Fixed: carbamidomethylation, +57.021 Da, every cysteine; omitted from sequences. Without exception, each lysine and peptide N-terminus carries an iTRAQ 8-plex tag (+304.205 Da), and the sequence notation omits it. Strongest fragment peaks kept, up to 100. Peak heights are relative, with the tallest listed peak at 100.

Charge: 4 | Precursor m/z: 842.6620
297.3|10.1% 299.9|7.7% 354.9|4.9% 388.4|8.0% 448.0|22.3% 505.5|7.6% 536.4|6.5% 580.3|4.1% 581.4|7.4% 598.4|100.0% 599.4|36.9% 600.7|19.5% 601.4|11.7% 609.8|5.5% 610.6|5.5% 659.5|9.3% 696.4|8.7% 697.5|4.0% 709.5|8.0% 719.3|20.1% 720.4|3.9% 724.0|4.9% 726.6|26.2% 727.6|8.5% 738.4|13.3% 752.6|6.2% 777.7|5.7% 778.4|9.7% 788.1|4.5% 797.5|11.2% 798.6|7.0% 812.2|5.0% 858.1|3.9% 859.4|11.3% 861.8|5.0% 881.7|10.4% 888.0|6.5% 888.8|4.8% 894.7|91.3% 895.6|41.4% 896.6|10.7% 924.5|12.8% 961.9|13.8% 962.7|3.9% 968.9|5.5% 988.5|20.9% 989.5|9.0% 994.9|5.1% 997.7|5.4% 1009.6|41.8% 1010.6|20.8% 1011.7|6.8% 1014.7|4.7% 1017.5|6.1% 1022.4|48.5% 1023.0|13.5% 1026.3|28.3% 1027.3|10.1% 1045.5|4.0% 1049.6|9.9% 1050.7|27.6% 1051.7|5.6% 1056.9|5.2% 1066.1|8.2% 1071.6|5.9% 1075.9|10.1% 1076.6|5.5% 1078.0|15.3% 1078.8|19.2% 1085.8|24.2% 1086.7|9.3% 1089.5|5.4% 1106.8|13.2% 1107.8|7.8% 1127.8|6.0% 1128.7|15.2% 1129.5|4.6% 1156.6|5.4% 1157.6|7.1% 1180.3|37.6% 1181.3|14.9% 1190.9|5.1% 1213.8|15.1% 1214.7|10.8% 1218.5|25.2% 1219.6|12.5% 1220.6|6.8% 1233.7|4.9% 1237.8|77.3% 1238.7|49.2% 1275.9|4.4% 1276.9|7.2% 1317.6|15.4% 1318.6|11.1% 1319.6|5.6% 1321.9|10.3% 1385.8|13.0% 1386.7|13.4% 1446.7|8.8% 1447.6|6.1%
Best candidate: EM[Oxidation]DYETEVEM[Oxidation]EKGFDPAQPLNVR
Confidence: very strong, 99%
Modifications: oxidation on M2 and oxidation on M10 | Elemental formula: C131[13C]14H227N35[15N]2O50S2 | Error: -0.6 ppm | Matched intensity: 60% | Cleavages seen: 17 of 22 | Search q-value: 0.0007 | Protein match: Nucleoporin 160 (Nup160, D3ZBL6) | Residues: 648-670 | Neutral mass: 3366.619 Da | Order not shown by the fragments: E1-M2, E11-K12, P19-L20, N21-R23
Interpreted peaks: y5++ = 299.9, y3+ = 388.4, y8++ = 448.0, y9++ = 505.5, b2+ = 581.4, y5+ = 598.4, y5+ 13C = 599.4, b3+ = 696.4, b3+ 13C = 697.5, y6-NH3+ = 709.5, y6+ = 726.6, y6+ 13C = 727.6, y7+ = 797.5, y7+ 13C = 798.6, b4+ = 859.4, y13++ = 888.0, y8+ = 894.7, y8+ 13C = 895.6, y14++ = 961.9, b5+ = 988.5, b5+ 13C = 989.5, y9+ = 1009.6, y9+ 13C = 1010.6, y15++ = 1026.3, b6-H2O+ = 1071.6, y16++ = 1075.9, b12++ = 1078.0, b6+ = 1089.5, b13++ = 1106.8, y10+ = 1156.6, b14++ = 1180.3, y18++ = 1190.9, y11+ = 1213.8, y11+ 13C = 1214.7, b7+ = 1218.5, b7+ 13C = 1219.6, b15++ = 1237.8, b8+ = 1317.6, b8+ 13C = 1318.6, b17++ = 1321.9, b18++ = 1385.8, b9+ = 1446.7, b9+ 13C = 1447.6

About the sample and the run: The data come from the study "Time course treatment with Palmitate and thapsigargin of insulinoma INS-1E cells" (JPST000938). The analysed material came from Rattus rattus. Digestion of the proteins employed trypsin. MS instrument: LTQ Orbitrap Velos | fragmentation: CID. Expect fragment mass errors of up to 0.5 m/z.